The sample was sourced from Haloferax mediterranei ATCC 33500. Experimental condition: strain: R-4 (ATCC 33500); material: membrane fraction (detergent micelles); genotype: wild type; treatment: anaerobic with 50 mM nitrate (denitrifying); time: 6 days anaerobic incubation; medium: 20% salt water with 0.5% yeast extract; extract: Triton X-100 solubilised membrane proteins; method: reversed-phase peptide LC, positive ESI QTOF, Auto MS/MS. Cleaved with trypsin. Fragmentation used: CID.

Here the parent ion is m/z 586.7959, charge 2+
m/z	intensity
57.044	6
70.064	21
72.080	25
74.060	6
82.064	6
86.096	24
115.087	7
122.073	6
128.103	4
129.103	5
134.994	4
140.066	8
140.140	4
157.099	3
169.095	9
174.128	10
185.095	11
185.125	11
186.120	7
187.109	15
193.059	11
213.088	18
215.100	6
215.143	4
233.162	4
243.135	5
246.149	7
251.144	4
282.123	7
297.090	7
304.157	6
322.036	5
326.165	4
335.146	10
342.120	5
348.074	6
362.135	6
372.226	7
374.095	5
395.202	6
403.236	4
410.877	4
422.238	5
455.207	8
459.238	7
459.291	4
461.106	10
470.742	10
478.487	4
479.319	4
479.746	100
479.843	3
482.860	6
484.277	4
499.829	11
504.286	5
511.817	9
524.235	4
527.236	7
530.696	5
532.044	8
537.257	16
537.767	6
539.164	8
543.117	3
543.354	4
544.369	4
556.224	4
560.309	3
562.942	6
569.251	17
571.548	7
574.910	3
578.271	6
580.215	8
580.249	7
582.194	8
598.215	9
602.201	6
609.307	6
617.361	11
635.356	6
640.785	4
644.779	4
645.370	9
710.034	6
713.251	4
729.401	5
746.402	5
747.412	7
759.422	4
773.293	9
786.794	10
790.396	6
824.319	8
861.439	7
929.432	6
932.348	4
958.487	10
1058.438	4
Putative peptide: VDPDELTVER (0.99)
Modified residues: none
Calculated mass: 1171.5721 Da
Precursor mass error: +4.4 ppm
Share of listed intensity explained: 35%
Bonds covered: 8 of 9
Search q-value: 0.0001
Measured neutral mass: 1171.577 Da
Matched peaks: 304.157 -> y2, 403.236 -> y3, 504.286 -> y4, 617.361 -> y5, 746.402 -> y6, 861.439 -> y7, 958.487 -> y8, 479.746 -> y8(2+), 537.257 -> y9(2+), 215.100 -> b2, 556.224 -> b5, 470.742 -> y8-H2O(2+), 187.109 -> a2, 578.271 -> p-NH3(2+), 70.064 -> P immonium, 72.080 -> V immonium, 74.060 -> T immonium, 86.096 -> L/I immonium